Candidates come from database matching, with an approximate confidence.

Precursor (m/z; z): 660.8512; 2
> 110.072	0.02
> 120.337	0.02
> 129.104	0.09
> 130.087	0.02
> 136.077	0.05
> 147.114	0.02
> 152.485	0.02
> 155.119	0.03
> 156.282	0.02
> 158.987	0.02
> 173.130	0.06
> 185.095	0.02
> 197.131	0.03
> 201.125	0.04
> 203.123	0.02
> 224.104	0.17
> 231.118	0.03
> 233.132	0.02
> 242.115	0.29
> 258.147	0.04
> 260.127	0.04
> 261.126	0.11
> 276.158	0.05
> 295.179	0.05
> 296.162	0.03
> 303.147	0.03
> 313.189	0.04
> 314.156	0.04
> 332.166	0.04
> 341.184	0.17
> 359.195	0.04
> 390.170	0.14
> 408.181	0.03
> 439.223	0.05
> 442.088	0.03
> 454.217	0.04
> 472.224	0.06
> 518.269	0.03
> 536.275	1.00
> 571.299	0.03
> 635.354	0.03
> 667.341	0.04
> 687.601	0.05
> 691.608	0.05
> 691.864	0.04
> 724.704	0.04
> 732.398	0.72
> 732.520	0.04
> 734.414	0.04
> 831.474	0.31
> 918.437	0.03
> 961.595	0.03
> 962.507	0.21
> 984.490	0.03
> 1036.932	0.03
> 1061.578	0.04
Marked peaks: 147.114 y1+, 276.158 y2+, 439.223 y3+, 536.275 y4+, 732.398 y6+, 831.474 y7+, 962.507 y8+, 1061.578 y9+, 260.127 b3+, 359.195 b4+, 129.104 y1-H2O+, 130.087 y1-NH3+, 258.147 y2-H2O+, 518.269 y4-H2O+, 242.115 b3-H2O+, 341.184 b4-H2O+, 472.224 b5-H2O+, 571.299 b6-H2O+, 173.130 internal TV-CO, 197.131 internal VP, 201.125 internal TV, 203.123 internal VM-CO, 231.118 internal VM, 233.132 internal PY-CO, 261.126 internal PY, 314.156 internal TVM-H2O, 332.166 internal TVM, 390.170 internal PYE, 136.077 immonium Y
Peptide call: GTTVMVPVPYEK [0.99]
PTMs: none; Chemical formula: C60H97N13O18S; Mass error: +6.3 ppm; Explained intensity: 79%; Cleavages seen: 8 of 11; Order not fixed by the main ion series: G1-T3, P7-V8

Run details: The sample was obtained from Homo sapiens. Dissociation method: HCD.